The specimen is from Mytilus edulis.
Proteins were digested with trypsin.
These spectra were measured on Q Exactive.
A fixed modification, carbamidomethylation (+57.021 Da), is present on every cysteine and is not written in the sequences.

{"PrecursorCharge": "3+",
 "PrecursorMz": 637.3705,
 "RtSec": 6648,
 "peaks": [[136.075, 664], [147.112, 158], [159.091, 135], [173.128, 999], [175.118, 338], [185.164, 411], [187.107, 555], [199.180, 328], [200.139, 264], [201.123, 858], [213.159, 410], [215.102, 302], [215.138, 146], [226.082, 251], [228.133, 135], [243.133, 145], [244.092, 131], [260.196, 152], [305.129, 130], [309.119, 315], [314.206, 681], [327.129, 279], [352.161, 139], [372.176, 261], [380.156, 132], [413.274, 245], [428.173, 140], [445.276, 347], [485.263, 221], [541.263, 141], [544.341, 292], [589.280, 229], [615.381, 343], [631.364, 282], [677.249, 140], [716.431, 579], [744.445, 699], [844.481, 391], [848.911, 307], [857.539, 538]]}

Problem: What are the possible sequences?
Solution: TVLVIPSENLQTAVANIK
Estimated confidence: firm, 99%

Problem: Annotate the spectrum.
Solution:
| m/z | ion |
|---|---|
| 147.112 | y1 |
| 260.196 | y2 |
| 445.276 | y4 |
| 544.341 | y5 |
| 615.381 | y6 |
| 716.431 | y7 |
| 844.481 | y8 |
| 201.123 | b2 |
| 314.206 | b3 |
| 413.274 | b4 |
| 173.128 | a2 |
| 631.364 | p-H2O 3+ |
| 185.164 | internal-VL-CO |
| 200.139 | internal-NL-CO |
| 213.159 | internal-VL |
| 226.082 | internal-EN-H2O |
| 228.133 | internal-NL |
| 244.092 | internal-EN |
| 428.173 | internal-PSEN |
| 541.263 | internal-PSENL |

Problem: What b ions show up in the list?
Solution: b2, b3 and b4.